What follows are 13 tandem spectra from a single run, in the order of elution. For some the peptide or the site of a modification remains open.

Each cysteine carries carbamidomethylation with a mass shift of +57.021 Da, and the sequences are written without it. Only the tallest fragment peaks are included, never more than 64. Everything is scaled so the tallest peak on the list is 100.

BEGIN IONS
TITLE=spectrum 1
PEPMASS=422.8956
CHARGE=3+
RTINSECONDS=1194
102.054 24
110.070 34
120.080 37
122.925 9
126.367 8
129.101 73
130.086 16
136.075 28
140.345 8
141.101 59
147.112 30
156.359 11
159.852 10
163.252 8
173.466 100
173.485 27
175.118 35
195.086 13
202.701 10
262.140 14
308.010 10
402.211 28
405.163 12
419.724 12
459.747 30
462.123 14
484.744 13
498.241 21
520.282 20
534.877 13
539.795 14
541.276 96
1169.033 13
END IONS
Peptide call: unassigned

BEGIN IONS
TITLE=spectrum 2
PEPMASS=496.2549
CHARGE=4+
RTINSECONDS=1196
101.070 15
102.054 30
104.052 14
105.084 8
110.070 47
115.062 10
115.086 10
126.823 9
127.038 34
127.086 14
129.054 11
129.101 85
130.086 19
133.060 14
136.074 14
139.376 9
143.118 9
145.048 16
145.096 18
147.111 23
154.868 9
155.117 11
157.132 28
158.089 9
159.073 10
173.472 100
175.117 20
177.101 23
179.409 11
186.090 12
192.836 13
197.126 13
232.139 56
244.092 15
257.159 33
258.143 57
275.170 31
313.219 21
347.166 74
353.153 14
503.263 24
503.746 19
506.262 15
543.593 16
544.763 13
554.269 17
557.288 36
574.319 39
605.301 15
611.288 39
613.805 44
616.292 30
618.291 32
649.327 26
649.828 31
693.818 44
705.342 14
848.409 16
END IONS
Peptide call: KALEDQASQHKQDIDQK (prob. 0.90)
Labelled peaks: 129.101 y1-H2O+, 258.143 y2-NH3+, 110.070 imm(H), 613.805 y10++, 557.288 b5+, 257.159 y2-H2O+, 649.828 y11++ isotope, 275.170 y2+, 102.054 imm(E), 649.327 y11++, 147.111 y1+, 313.219 b3+, 130.086 y1-NH3+, 101.070 imm(Q), 506.262 y8++, 353.153 int. SQH

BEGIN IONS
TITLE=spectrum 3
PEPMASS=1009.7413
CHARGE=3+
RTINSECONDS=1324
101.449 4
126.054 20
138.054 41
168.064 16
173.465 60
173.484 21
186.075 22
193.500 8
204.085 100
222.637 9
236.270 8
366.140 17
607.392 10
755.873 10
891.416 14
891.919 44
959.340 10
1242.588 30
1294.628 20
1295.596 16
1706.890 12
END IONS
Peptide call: no confident match

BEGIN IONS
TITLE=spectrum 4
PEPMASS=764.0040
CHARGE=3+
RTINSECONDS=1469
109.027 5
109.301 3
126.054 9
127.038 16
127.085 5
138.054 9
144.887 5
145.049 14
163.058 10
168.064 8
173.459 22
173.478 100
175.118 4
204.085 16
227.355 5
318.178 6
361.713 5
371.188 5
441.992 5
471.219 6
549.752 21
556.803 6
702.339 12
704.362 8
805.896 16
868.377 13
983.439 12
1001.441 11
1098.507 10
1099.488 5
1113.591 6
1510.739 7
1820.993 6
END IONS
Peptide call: no confident match

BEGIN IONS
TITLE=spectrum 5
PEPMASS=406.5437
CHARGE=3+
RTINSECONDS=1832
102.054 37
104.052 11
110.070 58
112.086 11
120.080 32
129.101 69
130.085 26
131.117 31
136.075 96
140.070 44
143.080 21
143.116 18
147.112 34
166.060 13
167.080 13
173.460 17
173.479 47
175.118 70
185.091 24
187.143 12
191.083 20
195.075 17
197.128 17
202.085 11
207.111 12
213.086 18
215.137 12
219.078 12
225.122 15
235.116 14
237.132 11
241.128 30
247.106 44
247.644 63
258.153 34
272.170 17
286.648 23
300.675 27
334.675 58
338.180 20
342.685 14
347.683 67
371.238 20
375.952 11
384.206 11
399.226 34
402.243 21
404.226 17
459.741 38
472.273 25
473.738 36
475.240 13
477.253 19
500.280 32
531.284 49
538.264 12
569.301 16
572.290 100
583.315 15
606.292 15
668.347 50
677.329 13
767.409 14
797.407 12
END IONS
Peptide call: no peptide assigned

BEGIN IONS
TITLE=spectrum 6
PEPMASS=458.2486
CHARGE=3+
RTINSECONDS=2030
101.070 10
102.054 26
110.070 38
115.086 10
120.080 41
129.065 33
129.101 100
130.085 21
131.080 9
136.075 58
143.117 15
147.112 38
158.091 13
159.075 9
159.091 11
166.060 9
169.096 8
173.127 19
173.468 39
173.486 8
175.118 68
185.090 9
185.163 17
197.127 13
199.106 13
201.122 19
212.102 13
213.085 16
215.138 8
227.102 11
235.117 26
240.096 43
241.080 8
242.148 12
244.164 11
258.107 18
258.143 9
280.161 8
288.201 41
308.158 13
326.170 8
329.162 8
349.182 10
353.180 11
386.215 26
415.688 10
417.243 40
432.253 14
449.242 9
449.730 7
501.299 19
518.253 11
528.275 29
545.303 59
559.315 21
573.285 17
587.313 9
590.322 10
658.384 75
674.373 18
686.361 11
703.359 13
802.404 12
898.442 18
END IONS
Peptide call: NTFSKHIEQLR (prob. 0.30) or other (prob. 0.70)
Labelled peaks: 658.384 y5+, 175.118 y1+, 545.303 y4+, 120.080 imm(F), 288.201 y2+, 110.070 imm(H), 528.275 y4-NH3+, 102.054 imm(E), 158.091 y1-NH3+, 101.070 imm(Q)

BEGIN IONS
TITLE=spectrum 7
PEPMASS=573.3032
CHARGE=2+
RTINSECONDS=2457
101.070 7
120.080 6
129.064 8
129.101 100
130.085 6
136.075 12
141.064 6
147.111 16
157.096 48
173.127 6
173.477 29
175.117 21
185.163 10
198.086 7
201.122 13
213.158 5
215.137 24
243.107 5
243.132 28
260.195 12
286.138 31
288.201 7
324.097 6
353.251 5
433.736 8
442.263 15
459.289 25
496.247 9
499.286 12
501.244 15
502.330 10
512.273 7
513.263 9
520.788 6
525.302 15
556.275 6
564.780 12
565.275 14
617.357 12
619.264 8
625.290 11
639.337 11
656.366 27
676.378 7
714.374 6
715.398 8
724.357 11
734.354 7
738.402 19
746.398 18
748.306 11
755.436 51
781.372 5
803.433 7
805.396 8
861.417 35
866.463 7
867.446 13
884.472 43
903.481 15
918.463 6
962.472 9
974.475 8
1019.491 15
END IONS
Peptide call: unknown

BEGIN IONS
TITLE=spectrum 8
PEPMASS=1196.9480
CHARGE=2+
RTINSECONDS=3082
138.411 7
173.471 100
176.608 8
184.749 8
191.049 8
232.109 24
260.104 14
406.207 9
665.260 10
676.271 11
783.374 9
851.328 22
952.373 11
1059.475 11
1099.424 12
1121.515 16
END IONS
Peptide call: CVAGQCVCDEDFTGEDCSQR (prob. 0.60) or other (prob. 0.40)
Labelled peaks: 232.109 a2+, 851.328 y7+, 260.104 b2+, 952.373 y8+, 665.260 y5+

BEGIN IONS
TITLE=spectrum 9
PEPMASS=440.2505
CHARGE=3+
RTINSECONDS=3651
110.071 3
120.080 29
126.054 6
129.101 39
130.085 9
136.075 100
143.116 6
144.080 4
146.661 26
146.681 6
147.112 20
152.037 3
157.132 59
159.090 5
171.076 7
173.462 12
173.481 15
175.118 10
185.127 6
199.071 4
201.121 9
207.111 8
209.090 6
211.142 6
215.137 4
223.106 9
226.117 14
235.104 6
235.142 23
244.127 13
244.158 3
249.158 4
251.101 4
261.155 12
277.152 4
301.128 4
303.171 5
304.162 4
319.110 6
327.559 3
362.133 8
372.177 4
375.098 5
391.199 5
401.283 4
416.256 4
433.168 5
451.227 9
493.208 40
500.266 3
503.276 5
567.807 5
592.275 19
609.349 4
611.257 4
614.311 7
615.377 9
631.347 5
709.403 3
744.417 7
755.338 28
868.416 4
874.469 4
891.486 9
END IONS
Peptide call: AIDKFLQELNK (prob. 0.98)
Labelled peaks: 157.132 a2+, 129.101 y1-H2O+, 120.080 imm(F), 147.112 y1+, 244.127 y2-NH3+, 261.155 y2+, 130.085 y1-NH3+, 891.486 y7+, 744.417 y6+, 614.311 y5-NH3+, 185.127 b2+, 503.276 y4+, 567.807 y9++, 874.469 y7-NH3+

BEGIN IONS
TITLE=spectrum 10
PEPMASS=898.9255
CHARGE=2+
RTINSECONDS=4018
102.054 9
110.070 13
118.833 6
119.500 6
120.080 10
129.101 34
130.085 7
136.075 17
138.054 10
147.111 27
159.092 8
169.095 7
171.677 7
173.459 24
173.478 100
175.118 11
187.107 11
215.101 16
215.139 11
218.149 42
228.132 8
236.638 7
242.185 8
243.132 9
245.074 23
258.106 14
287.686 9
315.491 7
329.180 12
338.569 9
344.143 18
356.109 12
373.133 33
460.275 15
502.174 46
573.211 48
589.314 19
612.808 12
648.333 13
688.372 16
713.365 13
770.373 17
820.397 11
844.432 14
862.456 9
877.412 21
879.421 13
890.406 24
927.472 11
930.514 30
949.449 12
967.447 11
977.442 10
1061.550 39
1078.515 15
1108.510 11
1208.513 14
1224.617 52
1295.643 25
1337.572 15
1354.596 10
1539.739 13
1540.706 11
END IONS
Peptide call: unassigned

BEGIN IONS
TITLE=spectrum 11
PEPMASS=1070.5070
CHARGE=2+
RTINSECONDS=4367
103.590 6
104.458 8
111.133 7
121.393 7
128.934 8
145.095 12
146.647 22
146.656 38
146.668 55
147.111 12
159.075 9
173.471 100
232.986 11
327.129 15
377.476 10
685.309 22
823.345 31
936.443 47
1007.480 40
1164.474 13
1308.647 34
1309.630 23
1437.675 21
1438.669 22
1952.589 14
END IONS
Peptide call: DATGTSGIESTLALCTDSNVK (prob. 0.90)
Labelled peaks: 936.443 y8+, 1007.480 y9+, 1308.647 y12+, 823.345 y7+, 1438.669 y13+ isotope, 685.309 b8-H2O+, 1437.675 y13+, 327.129 b4-H2O+, 147.111 y1+, 159.075 a2+

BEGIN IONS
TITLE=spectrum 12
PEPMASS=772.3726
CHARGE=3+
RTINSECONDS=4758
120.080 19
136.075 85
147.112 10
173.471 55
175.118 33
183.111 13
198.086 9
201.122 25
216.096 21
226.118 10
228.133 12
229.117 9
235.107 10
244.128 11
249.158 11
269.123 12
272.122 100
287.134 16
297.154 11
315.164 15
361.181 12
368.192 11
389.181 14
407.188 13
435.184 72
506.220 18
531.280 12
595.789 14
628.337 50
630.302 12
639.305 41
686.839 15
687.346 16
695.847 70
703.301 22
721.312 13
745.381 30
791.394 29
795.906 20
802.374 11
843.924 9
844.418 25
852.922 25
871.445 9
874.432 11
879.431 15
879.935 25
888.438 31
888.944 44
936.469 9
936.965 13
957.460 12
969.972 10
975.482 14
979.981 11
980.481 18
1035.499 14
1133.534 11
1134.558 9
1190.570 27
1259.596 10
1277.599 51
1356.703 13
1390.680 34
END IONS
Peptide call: no confident match

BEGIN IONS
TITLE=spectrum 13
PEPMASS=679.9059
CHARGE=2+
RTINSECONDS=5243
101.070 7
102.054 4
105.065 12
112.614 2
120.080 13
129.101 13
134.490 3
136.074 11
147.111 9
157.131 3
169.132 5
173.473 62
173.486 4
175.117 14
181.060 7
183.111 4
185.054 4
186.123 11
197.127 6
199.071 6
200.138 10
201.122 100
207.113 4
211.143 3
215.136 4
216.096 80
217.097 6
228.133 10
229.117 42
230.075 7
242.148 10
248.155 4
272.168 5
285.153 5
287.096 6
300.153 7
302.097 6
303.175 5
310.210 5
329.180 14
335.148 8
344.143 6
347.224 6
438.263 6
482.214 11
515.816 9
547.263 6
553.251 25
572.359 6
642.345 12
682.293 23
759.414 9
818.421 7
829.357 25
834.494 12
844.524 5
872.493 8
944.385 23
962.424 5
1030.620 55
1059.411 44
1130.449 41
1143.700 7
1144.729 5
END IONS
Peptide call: SQLPVLQFVSIK (prob. 0.60) or other (prob. 0.40)
Labelled peaks: 216.096 b2+, 1030.620 y9+, 329.180 b3+, 120.080 imm(F), 129.101 y1-H2O+, 834.494 y7+, 515.816 y9++, 147.111 y1+, 1143.700 y10+, 101.070 imm(Q), 199.071 b2-NH3+, 572.359 y10++, 347.224 y3+, 310.210 int. LPV
Likely interfering peptide: DLDAAILVGSMPR, charge 2, m/z 679.36; its peaks: 175.117 y1+, 229.117 b2+, 272.168 y2+, 344.143 b3+, 547.263 y5+, 759.414 y7+, 872.493 y8+

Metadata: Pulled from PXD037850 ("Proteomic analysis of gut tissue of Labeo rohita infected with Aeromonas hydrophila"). The sample was taken from Labeo rohita. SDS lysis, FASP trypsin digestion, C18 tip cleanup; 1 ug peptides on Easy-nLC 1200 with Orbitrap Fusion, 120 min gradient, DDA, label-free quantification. The sample: material: intestine tissue; treatment: vehicle (PBS injection); time: 48 hours post infection. Proteins were digested with trypsin. Setup: Orbitrap Fusion, HCD.